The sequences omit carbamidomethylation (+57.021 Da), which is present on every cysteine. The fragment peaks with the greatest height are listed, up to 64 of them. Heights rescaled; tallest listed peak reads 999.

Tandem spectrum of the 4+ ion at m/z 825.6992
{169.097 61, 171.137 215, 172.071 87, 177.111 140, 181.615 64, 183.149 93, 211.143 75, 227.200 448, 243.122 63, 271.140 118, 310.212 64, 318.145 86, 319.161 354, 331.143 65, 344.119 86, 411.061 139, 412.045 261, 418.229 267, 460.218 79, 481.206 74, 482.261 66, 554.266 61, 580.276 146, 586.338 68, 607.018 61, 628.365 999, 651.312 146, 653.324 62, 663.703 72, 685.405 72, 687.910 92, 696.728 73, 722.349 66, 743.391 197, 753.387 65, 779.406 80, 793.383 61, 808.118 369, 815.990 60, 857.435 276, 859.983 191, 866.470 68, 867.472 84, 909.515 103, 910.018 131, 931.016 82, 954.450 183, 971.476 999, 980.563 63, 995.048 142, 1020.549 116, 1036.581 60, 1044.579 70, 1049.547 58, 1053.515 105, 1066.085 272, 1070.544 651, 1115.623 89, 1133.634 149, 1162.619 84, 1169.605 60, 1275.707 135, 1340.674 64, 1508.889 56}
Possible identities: {"AAPGYYVAKQIIKLICAVGNVVNNDPIVGDK": "99%"}
Modifications: only the fixed ones | Formula: C149H243N39O43S | Calculated mass: 3298.7748 Da | Explained intensity: 63% | Organism: Drosophila melanogaster | Observed mass: 3298.768 Da | Order taken from the database: A1-Y5, Y6-V7, K9-Q10, K13-A17, G19-N20, P26-I27, G29-K31
Matched peaks:
  169.10 internal AP
  172.07 internal GN
  183.15 internal PI-CO
  211.14 internal PI
  271.14 internal VGN
  310.21 internal PIV
  318.15 internal PGY
  319.16 y3+
  331.14 internal CAV
  344.12 internal NND
  418.23 y4+
  460.22 b5+
  481.21 internal PGYY
  482.26 internal PIVGD
  580.28 internal PGYYV
  628.37 y6+
  651.31 internal PGYYVA
  722.35 b7+
  743.39 y7+
  793.38 b8+
  857.44 y8+
  931.02 b17++
  954.45 y9-NH3+
  971.48 y9+
  980.56 b18++
  1049.55 b10+
  1053.52 y10-NH3+
  1066.09 b20++
  1070.54 y10+
  1115.62 b21++
  1162.62 b11+
  1169.61 y11+
  1275.71 b12+
  1340.67 y13+

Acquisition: The sample originates from Drosophila melanogaster. Sample details: material: ovary; extract: streptavidin-enriched biotinylated peptides. Peptides were produced with trypsin as the protease. Acquired on Orbitrap Eclipse with HCD.